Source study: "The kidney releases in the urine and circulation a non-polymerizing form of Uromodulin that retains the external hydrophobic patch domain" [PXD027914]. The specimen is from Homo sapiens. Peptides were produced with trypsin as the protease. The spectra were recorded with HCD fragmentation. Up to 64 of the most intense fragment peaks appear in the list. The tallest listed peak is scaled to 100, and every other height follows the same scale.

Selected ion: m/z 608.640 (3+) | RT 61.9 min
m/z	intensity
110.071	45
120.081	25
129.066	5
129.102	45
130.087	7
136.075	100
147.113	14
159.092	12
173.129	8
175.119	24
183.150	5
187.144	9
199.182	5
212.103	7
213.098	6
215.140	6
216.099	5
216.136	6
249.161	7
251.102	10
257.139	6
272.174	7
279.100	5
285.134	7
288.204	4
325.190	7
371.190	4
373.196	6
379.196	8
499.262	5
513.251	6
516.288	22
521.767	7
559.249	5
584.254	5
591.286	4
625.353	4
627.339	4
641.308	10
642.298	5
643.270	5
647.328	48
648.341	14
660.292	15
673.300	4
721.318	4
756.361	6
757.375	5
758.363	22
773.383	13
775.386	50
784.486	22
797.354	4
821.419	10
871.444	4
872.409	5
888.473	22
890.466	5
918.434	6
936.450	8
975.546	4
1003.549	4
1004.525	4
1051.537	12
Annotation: 136.08 (immonium Y) | 175.12 (y1) | 187.14 (int. TL-CO) | 215.14 (int. TL) | 216.10 (int. NT) | 216.14 (int. SK) | 288.20 (y2) | 499.26 (y4-NH3) | 516.29 (y4) | 559.25 (b5) | 643.27 (b6-NH3) | 647.33 (y5) | 660.29 (b6) | 756.36 (b7-NH3) | 758.36 (y6-NH3) | 773.38 (b7) | 775.39 (y6) | 871.44 (y7-NH3) | 888.47 (y7) | 918.43 (b8-H2O) | 936.45 (b8) | 1051.54 (y8)
Suggested sequence: DNSKNTLYLQMNNLR
Certainty: very strong
Formula: C76H126N24O26S
Calculated monoisotopic mass: 1822.8996 Da
Bond coverage: 9 of 14
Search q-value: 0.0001
Protein: Probable non-functional immunoglobulin heavy variable 3-38 (IGHV3-38, A0A0C4DH36)